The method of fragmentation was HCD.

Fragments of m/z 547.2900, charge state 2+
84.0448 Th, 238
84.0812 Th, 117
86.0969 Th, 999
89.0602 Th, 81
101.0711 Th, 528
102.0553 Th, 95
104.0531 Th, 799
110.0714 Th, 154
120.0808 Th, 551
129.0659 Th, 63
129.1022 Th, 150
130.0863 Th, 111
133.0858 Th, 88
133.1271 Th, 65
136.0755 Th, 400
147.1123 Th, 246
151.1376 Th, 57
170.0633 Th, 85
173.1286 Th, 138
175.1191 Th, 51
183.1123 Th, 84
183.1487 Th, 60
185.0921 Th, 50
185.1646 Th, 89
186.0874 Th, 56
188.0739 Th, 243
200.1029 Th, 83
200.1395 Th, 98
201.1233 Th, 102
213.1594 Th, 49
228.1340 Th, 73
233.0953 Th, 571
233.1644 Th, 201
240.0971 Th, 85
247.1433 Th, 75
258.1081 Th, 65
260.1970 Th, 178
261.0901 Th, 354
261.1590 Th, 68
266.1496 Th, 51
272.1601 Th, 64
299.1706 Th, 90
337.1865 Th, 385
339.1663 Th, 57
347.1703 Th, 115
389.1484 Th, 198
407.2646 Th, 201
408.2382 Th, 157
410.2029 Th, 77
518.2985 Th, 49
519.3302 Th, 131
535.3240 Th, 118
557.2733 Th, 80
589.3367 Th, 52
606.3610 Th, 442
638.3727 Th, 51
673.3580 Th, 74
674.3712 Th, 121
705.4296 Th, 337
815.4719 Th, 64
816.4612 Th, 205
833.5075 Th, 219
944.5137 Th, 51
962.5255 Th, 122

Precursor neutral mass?
M = (m/z − 1.00728) × 2 = 1092.565 Da.

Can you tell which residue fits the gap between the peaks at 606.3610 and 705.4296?
The separation is 99.0686, consistent with valine (V) at residue mass 99.0684.

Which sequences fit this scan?
MEQVAQFLK (secure, 99%)

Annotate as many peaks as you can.
84.0448 [Imm-E-H2O], 84.0812 [Imm-K-NH3], 86.0969 [Imm-L/I], 101.0711 [Imm-Q], 102.0553 [Imm-E], 104.0531 [Imm-M], 120.0808 [Imm-F], 129.1022 [y1-H2O], 130.0863 [y1-NH3], 147.1123 [y1], 200.1029 [int(AQ)], 200.1395 [int(QV-CO)], 228.1340 [int(QV)], 233.0953 [a2], 233.1644 [int(FL-CO)], 240.0971 [int(EQ-H2O)], 258.1081 [int(EQ)], 260.1970 [y2], 261.0901 [b2], 261.1590 [int(FL)], 299.1706 [int(QVA)], 347.1703 [int(AQF)], 389.1484 [b3], 407.2646 [y3], 518.2985 [y4-NH3], 535.3240 [y4], 589.3367 [y5-NH3], 606.3610 [y5], 705.4296 [y6], 816.4612 [y7-NH3], 944.5137 [y8-H2O], 962.5255 [y8]

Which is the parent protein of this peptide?
Transgelin (TAGLN, Q01995), residues 91 to 99.